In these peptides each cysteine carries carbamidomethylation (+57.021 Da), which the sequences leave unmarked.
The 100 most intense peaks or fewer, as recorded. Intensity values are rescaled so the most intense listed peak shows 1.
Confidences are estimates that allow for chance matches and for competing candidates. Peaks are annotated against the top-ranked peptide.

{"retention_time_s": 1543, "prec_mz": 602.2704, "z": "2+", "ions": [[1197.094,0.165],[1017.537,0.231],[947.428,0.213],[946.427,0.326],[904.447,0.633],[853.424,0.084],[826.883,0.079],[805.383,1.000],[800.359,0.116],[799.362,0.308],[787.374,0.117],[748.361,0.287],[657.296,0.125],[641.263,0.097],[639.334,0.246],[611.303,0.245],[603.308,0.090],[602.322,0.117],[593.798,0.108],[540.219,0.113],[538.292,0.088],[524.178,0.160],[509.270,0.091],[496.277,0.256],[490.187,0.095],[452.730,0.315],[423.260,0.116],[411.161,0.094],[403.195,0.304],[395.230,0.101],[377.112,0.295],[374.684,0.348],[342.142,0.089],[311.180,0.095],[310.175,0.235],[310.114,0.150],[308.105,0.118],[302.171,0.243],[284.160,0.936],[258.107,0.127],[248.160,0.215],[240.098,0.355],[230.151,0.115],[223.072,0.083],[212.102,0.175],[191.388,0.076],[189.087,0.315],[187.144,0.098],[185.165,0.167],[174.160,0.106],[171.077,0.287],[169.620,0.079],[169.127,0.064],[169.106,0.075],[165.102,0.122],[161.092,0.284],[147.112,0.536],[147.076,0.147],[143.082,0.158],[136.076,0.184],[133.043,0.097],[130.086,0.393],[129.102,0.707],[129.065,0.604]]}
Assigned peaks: 147.11 = y1 +K, 310.18 = y2 +Y, 423.26 = y3 +I, 639.33 = y5 +TD, 799.36 = y6 +C, 946.43 = y7 +F, 258.11 = b2 +EQ, 129.10 = y1-H2O, 130.09 = y1-NH3, 240.10 = b2-H2O, 377.11 = int CTD, 524.18 = int FCTD, 133.04 = imm(C(cam)), 136.08 = imm(Y), 311.18 = y2 M+1, 800.36 = y6 M+1, 947.43 = y7 M+1
Best match: EQFCTDIYK
Assignment confidence: near certain
Runners-up: nothing close
PTMs: only the fixed ones
Elemental formula: C53H78N12O18S
Monoisotopic mass: 1202.5278 Da
Precursor mass error: -1.3 ppm
Explained intensity: 31%
Bonds covered: 6 of 8
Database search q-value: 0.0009
Neutral mass: 1202.526 Da
Order not fixed by the main ion series: E1-Q2, T5-D6

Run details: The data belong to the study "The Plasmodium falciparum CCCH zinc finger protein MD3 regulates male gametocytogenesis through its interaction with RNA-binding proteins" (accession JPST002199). Recorded for this sample: organism: Plasmodium falciparum. The peptides come from proteins digested with trypsin. Tandem mass spectra were obtained by HCD.